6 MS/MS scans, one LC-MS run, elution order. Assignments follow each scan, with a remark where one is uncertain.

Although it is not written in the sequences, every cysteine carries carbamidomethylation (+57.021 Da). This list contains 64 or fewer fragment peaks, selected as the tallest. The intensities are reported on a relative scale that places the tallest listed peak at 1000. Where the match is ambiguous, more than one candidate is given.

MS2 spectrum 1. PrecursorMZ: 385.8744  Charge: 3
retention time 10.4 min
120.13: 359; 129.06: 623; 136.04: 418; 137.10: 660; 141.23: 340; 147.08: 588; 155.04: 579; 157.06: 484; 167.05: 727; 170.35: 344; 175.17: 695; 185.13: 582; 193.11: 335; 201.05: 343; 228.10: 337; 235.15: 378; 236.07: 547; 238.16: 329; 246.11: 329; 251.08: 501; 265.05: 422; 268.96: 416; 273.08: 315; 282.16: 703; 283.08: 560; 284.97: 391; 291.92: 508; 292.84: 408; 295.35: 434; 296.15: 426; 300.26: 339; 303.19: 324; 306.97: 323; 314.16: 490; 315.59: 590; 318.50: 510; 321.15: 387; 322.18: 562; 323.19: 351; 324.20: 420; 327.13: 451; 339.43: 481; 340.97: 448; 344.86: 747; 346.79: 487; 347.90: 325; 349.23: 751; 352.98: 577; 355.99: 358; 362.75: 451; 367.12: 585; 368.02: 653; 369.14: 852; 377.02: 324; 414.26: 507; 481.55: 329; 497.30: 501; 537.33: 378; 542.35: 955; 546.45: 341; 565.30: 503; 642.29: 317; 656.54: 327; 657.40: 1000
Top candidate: R[+10.0083]K[+8.0142]PEEESPR[+10.0083]
Confidence in the match: very weak, 35%
Matched peaks:
* 185.13 = y1
* 282.16 = y2
* 369.14 = y3
* 314.16 = y5²⁺
* 303.19 = b2

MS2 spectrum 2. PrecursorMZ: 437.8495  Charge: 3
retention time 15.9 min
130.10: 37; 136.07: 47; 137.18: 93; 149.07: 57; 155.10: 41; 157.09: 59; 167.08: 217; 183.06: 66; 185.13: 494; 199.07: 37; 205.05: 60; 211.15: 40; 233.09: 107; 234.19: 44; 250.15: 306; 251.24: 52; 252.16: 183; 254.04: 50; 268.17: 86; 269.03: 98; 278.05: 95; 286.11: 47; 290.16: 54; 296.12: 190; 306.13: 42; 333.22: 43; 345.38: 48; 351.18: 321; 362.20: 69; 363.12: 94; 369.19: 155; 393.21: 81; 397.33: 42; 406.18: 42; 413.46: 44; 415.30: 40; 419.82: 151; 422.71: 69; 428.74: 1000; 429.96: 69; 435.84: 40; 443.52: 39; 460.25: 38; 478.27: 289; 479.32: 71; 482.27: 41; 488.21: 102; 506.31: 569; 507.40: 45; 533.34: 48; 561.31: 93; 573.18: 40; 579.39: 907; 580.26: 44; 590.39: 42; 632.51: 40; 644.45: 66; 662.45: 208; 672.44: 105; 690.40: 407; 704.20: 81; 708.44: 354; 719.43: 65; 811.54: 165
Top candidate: MHCCDEVQPK[+8.0142]
Confidence in the match: very strong, 98%
Backbone bonds with an ion: 4 of 9; Taxon: Homo sapiens
Matched peaks:
* 155.10 = y1
* 252.16 = y2
* 269.03 = b2
* 704.20 = b5
* 579.39 = b9²⁺
* 137.18 = y1-H2O
* 363.12 = y3-NH3

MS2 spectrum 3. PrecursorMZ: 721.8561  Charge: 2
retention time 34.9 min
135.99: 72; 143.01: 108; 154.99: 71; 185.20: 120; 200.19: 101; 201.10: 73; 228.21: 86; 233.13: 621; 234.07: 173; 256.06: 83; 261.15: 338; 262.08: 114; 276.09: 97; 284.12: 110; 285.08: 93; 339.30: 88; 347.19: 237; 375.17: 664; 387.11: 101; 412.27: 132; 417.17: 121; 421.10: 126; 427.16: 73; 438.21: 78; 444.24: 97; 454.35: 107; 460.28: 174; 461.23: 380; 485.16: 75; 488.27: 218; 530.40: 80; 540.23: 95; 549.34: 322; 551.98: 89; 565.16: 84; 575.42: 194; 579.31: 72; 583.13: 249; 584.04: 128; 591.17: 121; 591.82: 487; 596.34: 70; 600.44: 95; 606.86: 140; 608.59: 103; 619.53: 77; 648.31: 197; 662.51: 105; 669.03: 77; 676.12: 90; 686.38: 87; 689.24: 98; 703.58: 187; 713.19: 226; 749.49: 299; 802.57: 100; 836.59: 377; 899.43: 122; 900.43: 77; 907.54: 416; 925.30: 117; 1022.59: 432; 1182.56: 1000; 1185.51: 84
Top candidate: FICDASSLHQVR[+10.0083]
Confidence in the match: very strong, 99%
Backbone bonds with an ion: 11 of 11; Taxon: Homo sapiens
Matched peaks:
* 185.20 = y1
* 284.12 = y2
* 412.27 = y3
* 549.34 = y4
* 662.51 = y5
* 749.49 = y6
* 375.17 = y6²⁺
* 836.59 = y7
* 907.54 = y8
* 454.35 = y8²⁺
* 1022.59 = y9
* 1182.56 = y10
* 591.82 = y10²⁺
* 648.31 = y11²⁺
* 261.15 = b2
* 421.10 = b3
* 233.13 = a2
* 579.31 = a5

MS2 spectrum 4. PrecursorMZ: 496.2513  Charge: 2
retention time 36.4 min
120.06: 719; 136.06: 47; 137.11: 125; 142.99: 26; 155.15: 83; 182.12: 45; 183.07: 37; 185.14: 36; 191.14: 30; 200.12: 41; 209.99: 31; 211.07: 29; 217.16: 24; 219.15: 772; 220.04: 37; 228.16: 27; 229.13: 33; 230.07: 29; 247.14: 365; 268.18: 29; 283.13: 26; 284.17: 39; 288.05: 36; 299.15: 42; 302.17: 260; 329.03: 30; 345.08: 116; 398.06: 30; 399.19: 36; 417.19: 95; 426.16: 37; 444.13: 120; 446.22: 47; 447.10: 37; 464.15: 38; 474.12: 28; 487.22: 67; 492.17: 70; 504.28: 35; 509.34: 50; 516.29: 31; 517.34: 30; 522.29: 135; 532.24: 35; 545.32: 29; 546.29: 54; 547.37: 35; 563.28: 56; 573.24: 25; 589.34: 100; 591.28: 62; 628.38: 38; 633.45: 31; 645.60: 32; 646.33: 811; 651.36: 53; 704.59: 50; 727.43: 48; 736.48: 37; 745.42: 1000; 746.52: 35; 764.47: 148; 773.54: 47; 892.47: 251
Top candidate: VFVGGDDFK[+8.0142]
Confidence in the match: very strong, 99%
Backbone bonds with an ion: 8 of 8; Taxon: Homo sapiens
Matched peaks:
* 155.15 = y1
* 302.17 = y2
* 417.19 = y3
* 532.24 = y4
* 589.34 = y5
* 646.33 = y6
* 745.42 = y7
* 892.47 = y8
* 247.14 = b2
* 137.11 = y1-H2O
* 284.17 = y2-H2O
* 399.19 = y3-H2O
* 628.38 = y6-H2O
* 727.43 = y7-H2O
* 229.13 = b2-H2O
* 219.15 = a2
* 120.06 = imm F
* 746.52 = y7 iso1

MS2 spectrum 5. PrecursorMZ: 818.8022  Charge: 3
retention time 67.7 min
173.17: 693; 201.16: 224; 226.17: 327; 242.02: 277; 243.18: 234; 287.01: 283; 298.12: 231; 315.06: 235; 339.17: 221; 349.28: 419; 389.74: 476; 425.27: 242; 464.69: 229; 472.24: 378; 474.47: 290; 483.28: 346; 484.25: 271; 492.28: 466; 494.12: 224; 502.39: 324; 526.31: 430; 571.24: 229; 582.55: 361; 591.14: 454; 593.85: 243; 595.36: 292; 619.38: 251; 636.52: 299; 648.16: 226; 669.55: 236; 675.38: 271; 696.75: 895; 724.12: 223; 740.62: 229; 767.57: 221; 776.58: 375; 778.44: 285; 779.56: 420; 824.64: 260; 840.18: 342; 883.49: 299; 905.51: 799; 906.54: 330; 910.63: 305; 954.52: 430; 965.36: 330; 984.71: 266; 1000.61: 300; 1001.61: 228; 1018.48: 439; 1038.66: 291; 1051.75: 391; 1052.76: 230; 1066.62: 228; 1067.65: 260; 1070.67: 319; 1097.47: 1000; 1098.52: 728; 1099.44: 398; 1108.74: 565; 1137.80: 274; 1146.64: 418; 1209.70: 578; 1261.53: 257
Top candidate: AIVHAVGQELQVTGPFNLQLIAK[+8.0142]
Confidence in the match: very strong, 99%
Backbone bonds with an ion: 12 of 22; Taxon: Homo sapiens
Matched peaks:
* 226.17 = y2
* 339.17 = y3
* 954.52 = y8
* 1051.75 = y9
* 526.31 = y9²⁺
* 1108.74 = y10
* 1209.70 = y11
* 840.18 = y15²⁺
* 492.28 = b5
* 776.58 = b8
* 905.51 = b9
* 1018.48 = b10
* 1146.64 = b11
* 824.64 = b16²⁺
* 675.38 = y6-H2O
* 1000.61 = b10-H2O
* 906.54 = b9 iso1
* 1001.61 = b10-H2O iso1
* 1052.76 = y9 iso1

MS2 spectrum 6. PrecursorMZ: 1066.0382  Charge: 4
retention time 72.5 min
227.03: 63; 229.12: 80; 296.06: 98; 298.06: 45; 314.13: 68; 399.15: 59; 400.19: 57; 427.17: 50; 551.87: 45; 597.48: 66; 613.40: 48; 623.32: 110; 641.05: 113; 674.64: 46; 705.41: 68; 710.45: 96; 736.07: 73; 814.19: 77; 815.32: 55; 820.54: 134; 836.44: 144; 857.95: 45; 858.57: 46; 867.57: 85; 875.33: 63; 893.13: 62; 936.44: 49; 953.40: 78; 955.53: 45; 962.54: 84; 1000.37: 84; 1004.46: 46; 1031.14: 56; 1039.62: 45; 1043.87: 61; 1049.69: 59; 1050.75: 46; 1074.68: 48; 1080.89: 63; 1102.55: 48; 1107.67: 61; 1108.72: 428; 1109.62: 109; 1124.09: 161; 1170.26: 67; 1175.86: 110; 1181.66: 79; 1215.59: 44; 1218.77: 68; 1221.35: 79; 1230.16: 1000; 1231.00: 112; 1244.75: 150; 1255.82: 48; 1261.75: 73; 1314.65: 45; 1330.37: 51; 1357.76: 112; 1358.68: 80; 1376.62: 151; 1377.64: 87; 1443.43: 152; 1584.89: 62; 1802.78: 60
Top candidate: IDSYQEPFTHSAPESIPDTFEDAVNILK[+8.0142]PSTIIGVAGAGR[+10.0083]
Confidence in the match: strong, 90%
Backbone bonds with an ion: 14 of 39; Taxon: Homo sapiens
Matched peaks:
* 597.48 = y7
* 710.45 = y8
* 1108.72 = y12
* 1244.75 = y13
* 623.32 = y13²⁺
* 1357.76 = y14
* 736.07 = y15²⁺
* 1584.89 = y16
* 1000.37 = y20²⁺
* 1124.09 = y22²⁺
* 1181.66 = y23²⁺
* 1230.16 = y24²⁺
* 820.54 = y24³⁺
* 1443.43 = y28²⁺
* 1175.86 = y34³⁺
* 229.12 = b2
* 1376.62 = b12
* 1802.78 = b16
* 1221.35 = y24-H2O²⁺
* 298.06 = b3-H2O
* 962.54 = y28³⁺ or b8-H2O
* 1109.62 = y12 iso1
* 1377.64 = b12 iso1

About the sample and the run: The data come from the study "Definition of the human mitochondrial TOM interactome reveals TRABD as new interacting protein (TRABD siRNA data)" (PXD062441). In terms of species, the sample is from Homo sapiens. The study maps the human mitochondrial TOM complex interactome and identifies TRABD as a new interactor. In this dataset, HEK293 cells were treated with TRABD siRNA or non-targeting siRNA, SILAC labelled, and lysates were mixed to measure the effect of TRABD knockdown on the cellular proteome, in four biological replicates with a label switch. The sample: strain: HEK293 Flp-In T-REx; material: whole cell lysate; medium: SILAC DMEM high glucose with 10% dialyzed FBS; time: 72 h after siRNA transfection; silac mix: TRABD siRNA versus non-targeting siRNA. Proteolysis: trypsin. Run on Orbitrap Ascend, fragmented with HCD. MS2 resolution: low (0.5 m/z tolerance).